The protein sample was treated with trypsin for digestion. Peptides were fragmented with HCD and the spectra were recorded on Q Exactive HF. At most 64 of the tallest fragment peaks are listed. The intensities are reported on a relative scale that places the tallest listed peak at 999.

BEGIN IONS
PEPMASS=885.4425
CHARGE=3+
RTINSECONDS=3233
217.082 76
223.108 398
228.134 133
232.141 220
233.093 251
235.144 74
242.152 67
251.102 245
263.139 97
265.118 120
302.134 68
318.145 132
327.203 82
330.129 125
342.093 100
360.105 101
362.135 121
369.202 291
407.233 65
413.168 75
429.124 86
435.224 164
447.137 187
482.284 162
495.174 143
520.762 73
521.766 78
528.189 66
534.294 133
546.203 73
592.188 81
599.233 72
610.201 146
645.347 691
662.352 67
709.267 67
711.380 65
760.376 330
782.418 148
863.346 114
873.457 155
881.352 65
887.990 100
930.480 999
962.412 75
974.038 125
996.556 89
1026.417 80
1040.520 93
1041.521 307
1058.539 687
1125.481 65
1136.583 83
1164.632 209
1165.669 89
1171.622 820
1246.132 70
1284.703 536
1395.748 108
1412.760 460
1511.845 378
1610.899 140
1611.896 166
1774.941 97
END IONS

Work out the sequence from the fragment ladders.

Charge 3+ and m/z 885.4425 put the neutral mass of the precursor at 2653.306 Da.

y ladder (C-terminus first), start = water + proton (19.018):
y2 232.141: +213.123 = tentatively G + R, or N + V, order unknown
y3 369.202: +137.061 = H
y4 482.284: +113.082 = L/I
y5 645.347: +163.063 = Y
y6 760.376: +115.029 = D
y7 873.457: +113.081 = L/I
y8 930.480: +57.023 = G
y9 1058.539: +128.059 = Q
y10 1171.622: +113.083 = L/I
y11 1284.703: +113.081 = L/I
y12 1412.760: +128.057 = Q
y13 1511.845: +99.085 = V
y14 1610.899: +99.054 = V
Last y -> MH+ (whole peptide): 1043.41 = an unassigned stretch

b ladder, starting at 1.007 for a proton, read from the N-terminus:
b2 251.102: +250.095 = tentatively S + Y, order unknown
b4 495.174: +244.072 = tentatively D + E, or M(+15.99) + P, order unknown
b5 610.201: +115.027 = D
b6 709.267: +99.066 = V
b8 881.352: +172.085 = tentatively A + T, order unknown

Joining the ladders at b 881.352 and y 1610.899: 163.07 = Y

These steps get as far as [250.095 Da][244.072 Da]DV[172.085 Da]YVVQLLQGLDYLH[213.123 Da], leaving the gaps open. Each L may be isoleucine.

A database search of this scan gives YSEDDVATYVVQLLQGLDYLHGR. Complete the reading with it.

250.095 Da is YS, whose residues add up to 250.095.
244.072 Da is ED, whose residues add up to 244.070.
172.085 Da is AT, whose residues add up to 172.085.
213.123 Da is GR, whose residues add up to 213.123.
The whole peptide comes to 2653.302 Da, against 2653.306 measured.

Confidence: 99%
Peak labels: SE internal 217.08, a2+ 223.11, VQ internal 228.13, y2+ 232.14, b2-H2O+ 233.09, YV-CO internal 235.14, QL internal 242.15, b2+ 251.10, YV internal 263.14, TY internal 265.12, VVQ internal 327.20, DDV internal 330.13, EDD-H2O internal 342.09, EDD internal 360.11, b3-H2O+ 362.14, y3+ 369.20, VATY internal 435.22, SEDD internal 447.14, y4+ 482.28, b4+ 495.17, y9-H2O++ 520.76, b5-H2O+ 592.19, b5+ 610.20, y5+ 645.35, b6+ 709.27, y6+ 760.38, b8-H2O+ 863.35, y7+ 873.46, b8+ 881.35, y8+ 930.48, b9-H2O+ 1026.42, y9-H2O+ 1040.52, y9-NH3+ 1041.52, y9+ 1058.54, b10-H2O+ 1125.48, y10+ 1171.62, y22++ 1246.13, y11+ 1284.70, y12-NH3+ 1395.75, y12+ 1412.76, y13+ 1511.85, y14+ 1610.90, y14+ M+1 1611.90